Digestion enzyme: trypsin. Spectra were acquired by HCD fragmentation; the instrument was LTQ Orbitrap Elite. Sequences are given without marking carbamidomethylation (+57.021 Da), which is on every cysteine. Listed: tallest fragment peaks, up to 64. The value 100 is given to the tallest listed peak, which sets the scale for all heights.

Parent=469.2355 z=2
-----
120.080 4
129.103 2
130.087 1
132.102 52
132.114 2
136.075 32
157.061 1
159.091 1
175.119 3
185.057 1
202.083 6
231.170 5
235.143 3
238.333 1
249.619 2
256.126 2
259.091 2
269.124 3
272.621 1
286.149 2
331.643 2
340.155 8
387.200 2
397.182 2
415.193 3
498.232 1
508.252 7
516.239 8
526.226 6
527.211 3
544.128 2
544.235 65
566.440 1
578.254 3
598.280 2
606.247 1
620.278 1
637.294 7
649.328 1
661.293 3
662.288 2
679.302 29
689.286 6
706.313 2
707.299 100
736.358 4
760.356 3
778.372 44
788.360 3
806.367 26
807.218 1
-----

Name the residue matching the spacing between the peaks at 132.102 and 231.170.
The residue mass of valine (V) is 99.068, which matches the gap of 99.068.

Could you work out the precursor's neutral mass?
The expression (m/z − 1.00728) × 2 evaluates to 936.456 Da.

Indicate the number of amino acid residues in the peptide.
7 amino acid residues.

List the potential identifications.
EREEYVL
Confidence in the match: very strong, 98%

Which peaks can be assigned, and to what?
132.102 (y1), 136.075 (immonium Y), 231.170 (y2), 259.091 (internal-EE), 269.124 (b2-NH3), 272.621 (b4(2+)), 286.149 (b2), 387.200 (a3), 397.182 (b3-H2O), 415.193 (b3), 516.239 (a4), 526.226 (b4-H2O), 527.211 (b4-NH3), 544.235 (b4), 578.254 (internal-REEY), 679.302 (a5), 689.286 (b5-H2O), 707.299 (b5), 778.372 (a6), 788.360 (b6-H2O), 806.367 (b6)

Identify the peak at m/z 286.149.
m/z 286.149 represents b2, namely the first 2 residues (ER), charge 1+.

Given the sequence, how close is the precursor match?
Using the theoretical m/z of 469.2349, one obtains an error of +1.3 ppm.

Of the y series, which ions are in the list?
y1 and y2.